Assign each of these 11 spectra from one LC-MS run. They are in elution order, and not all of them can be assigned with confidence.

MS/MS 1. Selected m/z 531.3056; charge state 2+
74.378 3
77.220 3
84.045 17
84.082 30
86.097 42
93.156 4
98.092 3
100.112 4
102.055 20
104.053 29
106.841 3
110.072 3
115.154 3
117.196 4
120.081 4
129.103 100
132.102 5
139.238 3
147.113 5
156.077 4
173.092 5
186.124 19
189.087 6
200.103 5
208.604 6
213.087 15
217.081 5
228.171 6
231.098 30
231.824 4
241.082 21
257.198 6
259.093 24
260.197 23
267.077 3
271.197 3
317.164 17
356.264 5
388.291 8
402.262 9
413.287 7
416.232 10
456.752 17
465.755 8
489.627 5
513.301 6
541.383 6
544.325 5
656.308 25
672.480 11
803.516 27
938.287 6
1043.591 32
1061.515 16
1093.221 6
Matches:
1) EEMGKVKKI 90%
Modifications: none
Bond coverage: 5 of 8
Protein: UMP-CMP kinase (CMPK1, P30085)
Fragment ions: 84.045 [imm E-H2O]; 84.082 [imm K-NH3]; 86.097 [imm L/I]; 102.055 [a1+]; 104.053 [imm M]; 132.102 [y1+]; 186.124 [int(GK)]; 228.171 [int(KV)]; 231.098 [a2+]; 241.082 [b2-H2O+]; 257.198 [int(KK)]; 259.093 [b2+]; 260.197 [y2+]; 317.164 [int(MGK)]; 356.264 [int(KVK)]; 388.291 [y3+]; 402.262 [y7++]; 413.287 [int(GKVK)]; 416.232 [int(MGKV)]; 456.752 [b8-H2O++]; 465.755 [b8++]; 656.308 [b6-H2O+]; 672.480 [y6+]; 803.516 [y7+]

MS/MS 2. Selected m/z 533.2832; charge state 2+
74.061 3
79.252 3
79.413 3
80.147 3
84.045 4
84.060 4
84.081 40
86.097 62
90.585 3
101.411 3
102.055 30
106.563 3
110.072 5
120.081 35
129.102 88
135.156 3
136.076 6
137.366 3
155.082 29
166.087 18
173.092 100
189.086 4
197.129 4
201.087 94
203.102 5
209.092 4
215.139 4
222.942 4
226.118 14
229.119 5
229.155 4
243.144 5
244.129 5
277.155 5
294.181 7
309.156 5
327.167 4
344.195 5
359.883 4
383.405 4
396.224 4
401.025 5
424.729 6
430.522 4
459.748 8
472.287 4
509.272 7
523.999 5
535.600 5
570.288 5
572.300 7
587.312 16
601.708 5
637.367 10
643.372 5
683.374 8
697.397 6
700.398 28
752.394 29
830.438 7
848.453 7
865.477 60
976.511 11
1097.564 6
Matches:
1) AELDKTNKF 98%
Modifications: none
Bond coverage: 6 of 8
Protein: Rho GTPase-activating protein 26 (ARHGAP26, Q9UNA1)
Fragment ions: 74.061 [imm T]; 84.045 [imm E-H2O]; 84.081 [imm K-NH3]; 86.097 [imm L/I]; 102.055 [imm E]; 120.081 [imm F]; 166.087 [y1+]; 173.092 [a2+]; 201.087 [b2+]; 229.119 [int(LD)]; 243.144 [int(NK)]; 244.129 [int(DK)]; 277.155 [y2-NH3+]; 294.181 [y2+]; 344.195 [int(KTN)]; 424.729 [y7-NH3++]; 472.287 [int(KTNK)]; 509.272 [y4+]; 637.367 [y5+]; 752.394 [y6+]; 848.453 [y7-NH3+]; 865.477 [y7+]; 976.511 [y8-H2O+]

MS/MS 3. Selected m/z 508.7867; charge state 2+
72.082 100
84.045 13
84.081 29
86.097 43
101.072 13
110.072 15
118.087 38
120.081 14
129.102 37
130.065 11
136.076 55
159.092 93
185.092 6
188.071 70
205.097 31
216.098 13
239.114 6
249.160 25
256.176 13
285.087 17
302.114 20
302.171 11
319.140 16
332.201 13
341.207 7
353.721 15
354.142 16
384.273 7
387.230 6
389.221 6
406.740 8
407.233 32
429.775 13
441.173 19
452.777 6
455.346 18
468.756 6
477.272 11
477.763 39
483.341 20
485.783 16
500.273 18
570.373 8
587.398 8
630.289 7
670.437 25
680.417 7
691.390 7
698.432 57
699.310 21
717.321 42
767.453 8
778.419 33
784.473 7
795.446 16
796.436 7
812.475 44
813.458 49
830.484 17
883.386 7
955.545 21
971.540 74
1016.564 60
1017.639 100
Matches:
1) RVKVSQNW 95%
Modifications: none
Bond coverage: 6 of 7
Protein: F-box/WD repeat-containing protein 4 (FBXW4, P57775)
Fragment ions: 72.082 [imm V]; 84.045 [imm Q-NH3]; 84.081 [imm K-NH3]; 101.072 [imm Q]; 159.092 [imm W]; 205.097 [y1+]; 256.176 [b2+]; 302.114 [y2-NH3+]; 319.140 [y2+]; 341.207 [b6-NH3++]; 384.273 [b3+]; 406.740 [b7++]; 455.346 [a4+]; 483.341 [b4+]; 500.273 [precursor-NH3++]; 570.373 [b5+]; 670.437 [a6+]; 680.417 [b6-H2O+]; 698.432 [b6+]; 795.446 [b7-NH3+]; 812.475 [b7+]; 1016.564 [precursor+]

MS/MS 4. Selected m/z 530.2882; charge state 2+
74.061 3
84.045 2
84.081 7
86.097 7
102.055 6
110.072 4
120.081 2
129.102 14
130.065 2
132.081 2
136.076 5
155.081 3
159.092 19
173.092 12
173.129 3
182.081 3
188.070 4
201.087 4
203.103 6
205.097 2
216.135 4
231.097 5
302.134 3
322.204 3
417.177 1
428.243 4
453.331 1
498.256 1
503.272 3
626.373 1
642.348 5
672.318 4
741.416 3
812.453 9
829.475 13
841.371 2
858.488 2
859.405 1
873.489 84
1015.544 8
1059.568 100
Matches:
1) TEAVRAARW 85%
Modifications: none
Bond coverage: 4 of 8
Protein: WD repeat-containing protein 25 (WDR25, Q64LD2)
Fragment ions: 74.061 [a1+]; 84.045 [imm E-H2O]; 102.055 [imm E]; 159.092 [imm W]; 203.103 [a2+]; 205.097 [y1+]; 231.097 [b2+]; 302.134 [b3+]; 428.243 [b8++]; 503.272 [y4+]; 642.348 [y5-NH3+]; 741.416 [y6-NH3+]; 812.453 [y7-NH3+]; 829.475 [y7+]; 1059.568 [precursor+]

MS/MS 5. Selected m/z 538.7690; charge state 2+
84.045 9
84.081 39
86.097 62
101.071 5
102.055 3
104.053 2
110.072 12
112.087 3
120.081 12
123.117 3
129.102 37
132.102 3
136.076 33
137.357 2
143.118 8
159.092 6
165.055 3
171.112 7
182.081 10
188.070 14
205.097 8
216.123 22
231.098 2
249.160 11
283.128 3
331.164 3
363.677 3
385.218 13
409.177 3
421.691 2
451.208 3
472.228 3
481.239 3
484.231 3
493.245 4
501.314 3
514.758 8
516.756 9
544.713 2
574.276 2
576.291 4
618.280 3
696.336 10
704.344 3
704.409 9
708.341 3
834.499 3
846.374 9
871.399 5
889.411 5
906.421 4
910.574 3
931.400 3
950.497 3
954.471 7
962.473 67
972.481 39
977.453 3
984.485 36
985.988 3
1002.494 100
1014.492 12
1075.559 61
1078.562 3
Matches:
1) VAAMQSRQW 55%
Fragment ions: 84.045 [imm Q-NH3]; 101.071 [imm Q]; 104.053 [imm M]; 112.087 [imm R-NH3]; 143.118 [a2+]; 159.092 [imm W]; 171.112 [b2+]; 205.097 [y1+]; 472.228 [y3-NH3+]; 576.291 [y4+]; 704.344 [y5+]; 906.421 [y7+]; 977.453 [y8+]

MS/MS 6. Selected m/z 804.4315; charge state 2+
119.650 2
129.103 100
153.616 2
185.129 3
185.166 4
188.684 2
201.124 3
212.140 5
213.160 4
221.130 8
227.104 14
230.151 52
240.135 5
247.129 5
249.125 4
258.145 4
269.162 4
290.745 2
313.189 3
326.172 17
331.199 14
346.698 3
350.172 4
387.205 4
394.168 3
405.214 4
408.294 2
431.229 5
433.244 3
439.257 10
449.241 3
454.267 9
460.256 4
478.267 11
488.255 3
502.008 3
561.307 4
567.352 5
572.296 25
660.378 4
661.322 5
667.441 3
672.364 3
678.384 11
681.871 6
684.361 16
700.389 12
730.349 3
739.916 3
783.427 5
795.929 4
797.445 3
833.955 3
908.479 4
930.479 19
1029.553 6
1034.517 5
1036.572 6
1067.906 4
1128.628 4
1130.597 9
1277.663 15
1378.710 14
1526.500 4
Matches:
1) TKTFTVTEKPEVID 99%
Modifications: none
Bond coverage: 8 of 13
Protein: Immunoglobulin G-binding protein G (spg, P06654)
Fragment ions: 185.166 [int(VI-CO)]; 201.124 [int(TV)]; 212.140 [b2-H2O+]; 213.160 [int(VI)]; 221.130 [int(TF-CO)]; 227.104 [int(PE)]; 230.151 [b2+]; 240.135 [int(EK-H2O)]; 247.129 [y2+]; 249.125 [int(TF)]; 258.145 [int(EK)]; 313.189 [b3-H2O+]; 326.172 [int(PEV)]; 331.199 [b3+]; 350.172 [int(TFT)]; 439.257 [int(PEVI)]; 449.241 [int(TFTV)]; 454.267 [int(KPEV)]; 460.256 [b4-H2O+]; 478.267 [b4+]; 561.307 [b5-H2O+]; 572.296 [y5+]; 660.378 [b6-H2O+]; 672.364 [b12-H2O++]; 678.384 [b6+]; 700.389 [y6+]; 908.479 [b8+]; 930.479 [y8+]; 1029.553 [y9+]; 1036.572 [b9+]; 1130.597 [y10+]; 1277.663 [y11+]; 1378.710 [y12+]

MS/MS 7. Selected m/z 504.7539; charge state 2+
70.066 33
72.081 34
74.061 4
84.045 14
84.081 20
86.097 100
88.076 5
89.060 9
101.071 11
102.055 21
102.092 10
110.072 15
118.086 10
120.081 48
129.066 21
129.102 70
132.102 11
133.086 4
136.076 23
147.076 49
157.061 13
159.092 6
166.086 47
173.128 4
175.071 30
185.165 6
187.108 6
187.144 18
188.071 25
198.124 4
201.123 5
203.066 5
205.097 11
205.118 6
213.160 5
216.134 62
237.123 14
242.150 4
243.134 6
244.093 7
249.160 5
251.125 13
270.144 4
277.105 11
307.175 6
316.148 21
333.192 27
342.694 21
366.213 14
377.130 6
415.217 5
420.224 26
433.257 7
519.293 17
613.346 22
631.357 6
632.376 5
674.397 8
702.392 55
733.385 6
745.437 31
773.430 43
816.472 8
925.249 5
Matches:
1) SSSDLVSKW 98%
Modifications: none
Bond coverage: 6 of 8
Protein: Vacuolar protein sorting-associated protein 4B (VPS4B, O75351)
Fragment ions: 72.081 [imm V]; 84.081 [imm K-NH3]; 86.097 [imm L/I]; 147.076 [a2+]; 157.061 [b2-H2O+]; 159.092 [imm W]; 175.071 [b2+]; 205.097 [y1+]; 244.093 [b3-H2O+]; 316.148 [int(SDL)]; 333.192 [y2+]; 377.130 [b4+]; 415.217 [int(SDLV)]; 420.224 [y3+]; 519.293 [y4+]; 632.376 [y5+]
Looks chimeric with: RYIPTAAAF/2 at m/z 505.28, with 166.086 [y1+]; 237.123 [y2+]; 433.257 [b3+]; 631.357 [b5+]; 702.392 [b6+]; 773.430 [b7+]

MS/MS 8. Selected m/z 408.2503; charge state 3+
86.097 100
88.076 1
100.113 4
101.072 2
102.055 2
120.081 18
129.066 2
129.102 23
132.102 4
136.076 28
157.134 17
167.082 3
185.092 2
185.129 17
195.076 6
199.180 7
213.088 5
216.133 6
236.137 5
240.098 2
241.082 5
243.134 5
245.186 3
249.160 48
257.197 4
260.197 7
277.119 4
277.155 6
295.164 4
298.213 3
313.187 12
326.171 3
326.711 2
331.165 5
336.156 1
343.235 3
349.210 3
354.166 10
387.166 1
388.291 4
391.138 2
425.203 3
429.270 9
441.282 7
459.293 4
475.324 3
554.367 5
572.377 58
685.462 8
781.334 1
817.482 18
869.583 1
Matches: no peptide assigned

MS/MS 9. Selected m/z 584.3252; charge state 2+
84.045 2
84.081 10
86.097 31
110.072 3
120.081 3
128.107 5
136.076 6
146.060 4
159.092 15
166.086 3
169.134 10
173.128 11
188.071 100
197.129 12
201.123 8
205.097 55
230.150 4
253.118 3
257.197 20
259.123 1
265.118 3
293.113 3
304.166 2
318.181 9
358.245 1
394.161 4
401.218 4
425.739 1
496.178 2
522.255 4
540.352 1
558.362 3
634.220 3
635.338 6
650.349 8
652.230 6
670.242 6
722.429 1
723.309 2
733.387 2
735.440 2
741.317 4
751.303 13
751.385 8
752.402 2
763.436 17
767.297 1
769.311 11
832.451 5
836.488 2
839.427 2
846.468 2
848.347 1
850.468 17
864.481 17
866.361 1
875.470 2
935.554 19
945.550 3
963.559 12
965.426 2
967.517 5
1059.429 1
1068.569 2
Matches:
1) VTKKTYEIW 95%
Modifications: none
Bond coverage: 6 of 8
Protein: Chromodomain-helicase-DNA-binding protein 4 (CHD4, Q14839)
Fragment ions: 84.045 [imm E-H2O]; 84.081 [imm K-NH3]; 86.097 [imm L/I]; 136.076 [imm Y]; 159.092 [imm W]; 173.128 [a2+]; 201.123 [b2+]; 205.097 [y1+]; 318.181 [y2+]; 358.245 [int(TKK)]; 394.161 [int(TYE)]; 425.739 [b7++]; 522.255 [int(KTYE)]; 540.352 [b5-H2O+]; 558.362 [b5+]; 832.451 [b7-H2O+]; 839.427 [y6+]; 850.468 [b7+]; 935.554 [a8+]; 945.550 [b8-H2O+]; 963.559 [b8+]; 967.517 [y7+]; 1068.569 [y8+]
Looks chimeric with: GEHGDSSVPVW/2 at m/z 585.27, with 304.166 [y2+]; 401.218 [y3+]; 496.178 [b5+]; 670.242 [b7+]; 769.311 [b8+]; 866.361 [b9+]; 965.426 [b10+]

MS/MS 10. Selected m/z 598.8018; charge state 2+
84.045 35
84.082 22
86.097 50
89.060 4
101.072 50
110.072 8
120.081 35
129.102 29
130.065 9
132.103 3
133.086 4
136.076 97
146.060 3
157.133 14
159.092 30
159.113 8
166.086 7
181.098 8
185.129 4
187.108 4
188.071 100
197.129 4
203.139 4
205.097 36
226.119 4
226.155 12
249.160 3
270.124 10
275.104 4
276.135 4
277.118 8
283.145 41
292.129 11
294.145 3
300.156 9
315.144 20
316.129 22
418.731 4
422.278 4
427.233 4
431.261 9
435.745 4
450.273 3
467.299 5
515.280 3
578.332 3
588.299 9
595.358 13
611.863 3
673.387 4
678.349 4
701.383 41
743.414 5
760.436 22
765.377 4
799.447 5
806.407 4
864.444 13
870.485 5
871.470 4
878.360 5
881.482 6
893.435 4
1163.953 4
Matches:
1) VSSKGELYQW 90%
Modifications: none
Bond coverage: 5 of 9
Protein: E3 ubiquitin-protein ligase UBR5 (UBR5, O95071)
Fragment ions: 84.045 [imm E-H2O]; 84.082 [imm K-NH3]; 86.097 [imm L/I]; 101.072 [imm Q]; 136.076 [imm Y]; 159.092 [imm W]; 159.113 [a2+]; 187.108 [b2+]; 205.097 [y1+]; 300.156 [int(GEL)]; 315.144 [y2-H2O+]; 316.129 [y2-NH3+]; 588.299 [b6+]; 673.387 [a7+]; 701.383 [b7+]; 864.444 [b8+]

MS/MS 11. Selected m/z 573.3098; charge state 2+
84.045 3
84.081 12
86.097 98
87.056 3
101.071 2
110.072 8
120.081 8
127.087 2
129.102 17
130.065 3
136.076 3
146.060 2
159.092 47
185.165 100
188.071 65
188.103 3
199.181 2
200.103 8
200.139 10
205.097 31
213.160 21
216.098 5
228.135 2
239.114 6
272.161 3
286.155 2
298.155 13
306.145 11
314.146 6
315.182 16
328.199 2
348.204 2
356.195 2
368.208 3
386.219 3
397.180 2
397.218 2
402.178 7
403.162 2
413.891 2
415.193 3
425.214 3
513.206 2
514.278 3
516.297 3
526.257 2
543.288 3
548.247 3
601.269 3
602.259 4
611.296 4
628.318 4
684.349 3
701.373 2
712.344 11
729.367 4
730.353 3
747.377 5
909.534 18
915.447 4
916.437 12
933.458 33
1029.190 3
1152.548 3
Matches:
1) LVWKAQNTW 95%
Modifications: none
Bond coverage: 5 of 8
Protein: Prelamin-A/C (LMNA, P02545)
Fragment ions: 84.045 [imm Q-NH3]; 84.081 [imm K-NH3]; 86.097 [imm L/I]; 87.056 [imm N]; 101.071 [imm Q]; 159.092 [imm W]; 185.165 [a2+]; 188.103 [int(NT-CO)]; 200.103 [int(AQ)]; 200.139 [int(KA)]; 205.097 [y1+]; 213.160 [b2+]; 216.098 [int(NT)]; 286.155 [int(VW)]; 306.145 [y2+]; 314.146 [int(AQN)]; 315.182 [int(WK)]; 328.199 [int(KAQ)]; 386.219 [int(WKA)]; 402.178 [y3-H2O+]; 403.162 [y3-NH3+]; 415.193 [int(AQNT)]; 514.278 [int(WKAQ)]; 548.247 [y4+]; 601.269 [y5-H2O+]; 602.259 [y5-NH3+]; 729.367 [y6-H2O+]; 730.353 [y6-NH3+]; 747.377 [y6+]; 915.447 [y7-H2O+]; 916.437 [y7-NH3+]; 933.458 [y7+]

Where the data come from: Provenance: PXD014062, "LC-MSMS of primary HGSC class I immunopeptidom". Sample species: Homo sapiens. Sample conditions: material: ovarian tumor tissue; clinical group: high-grade serous ovarian carcinoma; extract: MHC class I immunoprecipitated peptides (W6/32). The analysis was done without digesting the sample with a protease. For these measurements the instrument was Q Exactive HF.